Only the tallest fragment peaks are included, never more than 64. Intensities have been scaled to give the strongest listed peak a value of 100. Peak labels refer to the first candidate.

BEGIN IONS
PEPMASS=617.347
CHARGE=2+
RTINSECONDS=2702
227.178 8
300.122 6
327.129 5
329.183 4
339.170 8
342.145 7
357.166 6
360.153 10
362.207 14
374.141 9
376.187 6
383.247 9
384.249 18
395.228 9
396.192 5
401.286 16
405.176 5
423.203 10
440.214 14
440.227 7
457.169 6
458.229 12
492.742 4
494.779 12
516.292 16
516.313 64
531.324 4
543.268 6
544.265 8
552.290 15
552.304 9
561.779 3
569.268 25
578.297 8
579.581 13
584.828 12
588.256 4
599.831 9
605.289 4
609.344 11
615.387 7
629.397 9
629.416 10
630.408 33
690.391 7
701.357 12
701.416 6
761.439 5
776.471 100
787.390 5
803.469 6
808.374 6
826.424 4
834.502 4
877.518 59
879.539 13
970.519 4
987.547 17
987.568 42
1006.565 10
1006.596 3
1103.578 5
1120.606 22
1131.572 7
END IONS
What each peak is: 401.29 (y3); 516.31 (y4); 629.40 (y5); 776.47 (y6); 877.52 (y7); 1120.61 (y9); 458.23 (b4); 605.29 (b5); 987.57 (y8-H2O); 494.78 (y8-NH3++); 1103.58 (y9-NH3); 552.29 (y9-NH3++); 339.17 (b3-H2O); 440.21 (b4-H2O); 588.26 (b5-NH3); 701.36 (b6-NH3); 329.18 (a3); 227.18 (internal-IL); 362.21 (internal-TFL); 376.19 (internal-FLD)
Possible peptides:
#1 LDQTFLDILR (99%)
PTMs: none; Chemical formula: C56H92N14O17; Calculated mass: 1232.6765 Da; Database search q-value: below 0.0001; From protein: Nucleotidyltransferase-like domain-containing protein (CCNA_00992, A0A0H3C579); Protein's organism: Caulobacter vibrioides; Measured neutral mass: 1232.679 Da

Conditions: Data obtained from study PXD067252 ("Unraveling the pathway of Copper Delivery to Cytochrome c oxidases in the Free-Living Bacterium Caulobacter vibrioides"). The sample under study is from Caulobacter vibrioides NA1000. The sample: strain: NA1000; material: whole cells. Digestion enzyme: trypsin. Which instrument? timsTOF Pro.